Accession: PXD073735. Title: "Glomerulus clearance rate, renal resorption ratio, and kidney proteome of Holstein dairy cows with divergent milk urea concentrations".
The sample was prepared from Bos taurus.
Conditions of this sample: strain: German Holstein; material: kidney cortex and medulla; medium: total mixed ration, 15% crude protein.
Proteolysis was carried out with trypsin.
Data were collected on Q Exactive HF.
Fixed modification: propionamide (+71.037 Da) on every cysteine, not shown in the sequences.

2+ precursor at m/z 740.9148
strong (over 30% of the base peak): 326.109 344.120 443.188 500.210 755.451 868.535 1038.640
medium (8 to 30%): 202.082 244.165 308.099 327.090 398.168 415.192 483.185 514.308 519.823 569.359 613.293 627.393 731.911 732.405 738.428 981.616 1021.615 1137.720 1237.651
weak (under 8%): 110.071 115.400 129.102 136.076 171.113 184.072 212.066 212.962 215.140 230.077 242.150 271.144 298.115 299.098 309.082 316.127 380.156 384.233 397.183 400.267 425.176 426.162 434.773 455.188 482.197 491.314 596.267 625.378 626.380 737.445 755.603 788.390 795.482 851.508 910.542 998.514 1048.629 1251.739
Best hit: [Formyl]-NSNVGLIQLNRPK [75%] / NS[Formyl]NVGLIQLNRPK [10%]
Positional isomers that this scan does not fully resolve.
Annotated peaks under the best match: y2 +PK (244.165) | y3 +R (400.267) | y4 +N (514.308) | y5 +L (627.393) | y6 +Q (755.451) | y7 +I (868.535) | y7++ (434.773) | y8 +L (981.616) | y8++ (491.314) | y9 +G (1038.640) | y9++ (519.823) | y10++ +V (569.359) | y11++ +N (626.380) | b2 +[Formyl]-NS (230.077) | b3 +N (344.120) | b4 +V (443.188) | b5 +G (500.210) | b6 +L (613.293) | y1-H2O (129.102) | y6-NH3 (738.428) | y7-NH3 (851.508) | y9-NH3 (1021.615) | b2-H2O (212.066) | b3-H2O (326.109) | b3-NH3 (327.090) | b4-H2O (425.176) | b4-NH3 (426.162) | b5-H2O (482.197) | b5-NH3 (483.185) | b6-NH3 (596.267) | a2 (202.082) | a3 (316.127) | a4 (415.192) | precursor-H2O++ (731.911) | precursor-NH3++ (732.405) | internal-GL (171.113) | internal-IQ (242.150) | internal-LNR (384.233)